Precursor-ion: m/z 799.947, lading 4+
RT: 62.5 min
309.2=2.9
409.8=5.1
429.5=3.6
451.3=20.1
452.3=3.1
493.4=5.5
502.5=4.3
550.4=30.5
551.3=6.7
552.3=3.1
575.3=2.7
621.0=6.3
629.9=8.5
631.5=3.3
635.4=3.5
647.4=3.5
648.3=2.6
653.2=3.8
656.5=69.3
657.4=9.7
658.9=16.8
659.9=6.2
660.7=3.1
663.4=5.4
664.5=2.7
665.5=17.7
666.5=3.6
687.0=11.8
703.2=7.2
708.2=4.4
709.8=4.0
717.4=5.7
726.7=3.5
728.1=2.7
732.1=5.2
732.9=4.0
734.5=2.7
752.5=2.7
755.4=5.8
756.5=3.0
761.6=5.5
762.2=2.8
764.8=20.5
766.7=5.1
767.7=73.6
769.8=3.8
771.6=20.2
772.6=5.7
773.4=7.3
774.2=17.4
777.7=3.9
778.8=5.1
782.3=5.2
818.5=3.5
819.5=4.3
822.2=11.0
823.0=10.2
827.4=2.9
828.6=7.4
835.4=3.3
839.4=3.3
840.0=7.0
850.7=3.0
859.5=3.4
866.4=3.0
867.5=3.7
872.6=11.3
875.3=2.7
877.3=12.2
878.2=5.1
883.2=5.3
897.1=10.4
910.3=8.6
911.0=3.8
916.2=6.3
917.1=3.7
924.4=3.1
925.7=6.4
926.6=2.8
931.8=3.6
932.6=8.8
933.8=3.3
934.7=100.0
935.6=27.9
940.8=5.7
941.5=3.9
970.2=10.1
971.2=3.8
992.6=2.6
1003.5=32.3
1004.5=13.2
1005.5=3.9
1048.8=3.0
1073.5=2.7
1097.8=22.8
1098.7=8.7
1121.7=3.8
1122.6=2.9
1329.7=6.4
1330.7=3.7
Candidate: [+304.2071]-GAAAAATGQPGTAPAGTPGAPPLAGM[+15.9949]AIVK[+304.2071], firm, 99%
Calculated monoisotopic mass: 3195.7571 Da; Backbone bonds with an ion: 14 of 29; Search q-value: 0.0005; Organism: Homo sapiens; Precursor neutral mass: 3195.759 Da
Matched peaks: 451.3 is y1, 550.4 is y2, 663.4 is y3, 734.5 is y4, 658.9 is y10(2+), 771.6 is y13(2+), 822.2 is y14(2+), 934.7 is y17(2+), 970.2 is y18(2+), 1097.8 is y21(2+), 575.3 is b4, 717.4 is b6, 818.5 is b7, 875.3 is b8, 1003.5 is b9, 629.9 is b12(2+), 1329.7 is b13, 665.5 is b13(2+), 877.3 is b18(2+) or y16-H2O(2+), 452.3 is y1+i, 551.3 is y2+i, 664.5 is y3+i, 1004.5 is b9+i, 1330.7 is b13+i

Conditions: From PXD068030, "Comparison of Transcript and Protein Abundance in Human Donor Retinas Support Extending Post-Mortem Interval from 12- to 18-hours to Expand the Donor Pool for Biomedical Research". The sample was obtained from Homo sapiens. Conditions of this sample: material: retina (macular punch inferior to fovea); mixed in multiplex: post-mortem interval 12 h and 18 h, 7 donors; fraction: high pH fraction 25% acetonitrile. Digestion was done with trypsin. MS/MS on Orbitrap Eclipse, fragmentation by CID. Expect fragment mass errors of up to 0.5 m/z.